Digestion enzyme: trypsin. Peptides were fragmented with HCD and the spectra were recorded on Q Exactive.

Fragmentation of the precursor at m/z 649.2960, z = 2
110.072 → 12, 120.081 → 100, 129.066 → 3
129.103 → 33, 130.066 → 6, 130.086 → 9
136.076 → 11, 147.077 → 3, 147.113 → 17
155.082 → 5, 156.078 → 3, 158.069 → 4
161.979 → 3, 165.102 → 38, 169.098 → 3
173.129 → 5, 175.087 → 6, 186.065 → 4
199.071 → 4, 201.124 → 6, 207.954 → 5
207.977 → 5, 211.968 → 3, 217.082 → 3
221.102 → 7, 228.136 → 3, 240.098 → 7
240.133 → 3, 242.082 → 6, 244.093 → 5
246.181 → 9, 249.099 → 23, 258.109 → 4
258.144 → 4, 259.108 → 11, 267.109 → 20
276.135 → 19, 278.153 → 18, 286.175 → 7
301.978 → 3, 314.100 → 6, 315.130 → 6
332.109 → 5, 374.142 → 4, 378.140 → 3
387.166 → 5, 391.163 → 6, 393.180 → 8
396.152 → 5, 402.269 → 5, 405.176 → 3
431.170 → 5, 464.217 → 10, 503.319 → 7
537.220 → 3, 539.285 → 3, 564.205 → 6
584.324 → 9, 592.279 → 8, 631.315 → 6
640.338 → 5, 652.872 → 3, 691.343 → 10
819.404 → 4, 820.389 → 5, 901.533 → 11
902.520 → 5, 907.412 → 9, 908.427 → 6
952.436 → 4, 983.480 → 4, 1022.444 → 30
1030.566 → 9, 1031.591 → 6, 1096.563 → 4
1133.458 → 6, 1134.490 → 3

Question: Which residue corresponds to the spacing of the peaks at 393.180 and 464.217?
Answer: The interval measures 71.037 and matches alanine (A), residue mass 71.037.

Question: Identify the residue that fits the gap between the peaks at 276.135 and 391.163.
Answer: That is a gap of 115.028, so it matches aspartate (D) (residue mass 115.027).

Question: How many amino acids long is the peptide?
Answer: Its length is 11 residues.

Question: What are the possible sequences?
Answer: FQDSEVQADMK
How sure: firm
Lower-ranked matches: none found

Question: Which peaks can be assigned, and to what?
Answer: 147.11 -> y1, 278.15 -> y2, 393.18 -> y3, 464.22 -> y4, 592.28 -> y5, 691.34 -> y6, 820.39 -> y7, 907.41 -> y8, 1022.44 -> y9, 276.14 -> b2, 391.16 -> b3, 129.10 -> y1-H2O, 130.09 -> y1-NH3, 259.11 -> b2-NH3, 1133.46 -> b10-H2O, 199.07 -> internal-SE-H2O, 217.08 -> internal-SE, 228.14 -> internal-VQ, 244.09 -> internal-QD, 314.10 -> internal-DSE-H2O, 315.13 -> internal-QAD, 332.11 -> internal-DSE, 120.08 -> imm(F)
Further peaks fit a co-eluting peptide: EHEGEIVTGVVK, 2+, precursor 648.85. Ions: 246.18 -> y2, 267.11 -> b2, 396.15 -> b3, 402.27 -> y4, 503.32 -> y5, 901.53 -> y9, 952.44 -> b9